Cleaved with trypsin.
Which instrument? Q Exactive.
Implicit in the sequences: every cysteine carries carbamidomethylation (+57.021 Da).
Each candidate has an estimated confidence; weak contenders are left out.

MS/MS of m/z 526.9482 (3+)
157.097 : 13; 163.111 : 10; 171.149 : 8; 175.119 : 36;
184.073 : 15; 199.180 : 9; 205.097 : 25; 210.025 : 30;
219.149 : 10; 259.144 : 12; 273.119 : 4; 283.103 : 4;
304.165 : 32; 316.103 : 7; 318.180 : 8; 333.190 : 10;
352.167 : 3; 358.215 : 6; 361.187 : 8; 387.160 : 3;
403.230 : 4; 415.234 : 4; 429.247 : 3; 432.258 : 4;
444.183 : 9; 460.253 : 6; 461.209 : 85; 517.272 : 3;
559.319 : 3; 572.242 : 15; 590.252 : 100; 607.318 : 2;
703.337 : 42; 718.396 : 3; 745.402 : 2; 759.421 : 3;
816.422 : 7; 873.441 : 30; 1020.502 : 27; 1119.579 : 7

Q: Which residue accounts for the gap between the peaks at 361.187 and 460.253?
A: The spacing of 99.066 matches valine (V), whose residue mass is 99.068.

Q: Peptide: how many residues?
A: Residue count: 15.

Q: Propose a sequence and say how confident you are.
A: GVGFVVFGLIEGNDR
Certainty: 0.99

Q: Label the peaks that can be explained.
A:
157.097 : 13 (b2+); 163.111 : 10 (unknown); 171.149 : 8 (unknown); 175.119 : 36 (y1+);
184.073 : 15 (unknown); 199.180 : 9 (unknown); 205.097 : 25 (int(GF)); 210.025 : 30 (unknown);
219.149 : 10 (unknown); 259.144 : 12 (unknown); 273.119 : 4 (y2-NH3+); 283.103 : 4 (unknown);
304.165 : 32 (int(VGF)); 316.103 : 7 (unknown); 318.180 : 8 (int(FGL)); 333.190 : 10 (a4+);
352.167 : 3 (unknown); 358.215 : 6 (unknown); 361.187 : 8 (b4+); 387.160 : 3 (y3-NH3+);
403.230 : 4 (int(VGFV)); 415.234 : 4 (unknown); 429.247 : 3 (unknown); 432.258 : 4 (a5+);
444.183 : 9 (y4-NH3+); 460.253 : 6 (b5+); 461.209 : 85 (y4+); 517.272 : 3 (unknown);
559.319 : 3 (b6+); 572.242 : 15 (y5-H2O+); 590.252 : 100 (y5+); 607.318 : 2 (unknown);
703.337 : 42 (y6+); 718.396 : 3 (unknown); 745.402 : 2 (b8-H2O+); 759.421 : 3 (unknown);
816.422 : 7 (y7+); 873.441 : 30 (y8+); 1020.502 : 27 (y9+); 1119.579 : 7 (y10+)

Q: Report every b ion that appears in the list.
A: b2, b4, b5 and b6.

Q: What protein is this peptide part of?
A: LOW QUALITY PROTEIN: complement C3 (LOC106586139, A0A1S3PMF1), residues 265 to 279.

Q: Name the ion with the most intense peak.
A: m/z 590.252: y5+, the last 5 residues (EGNDR), charge 1+.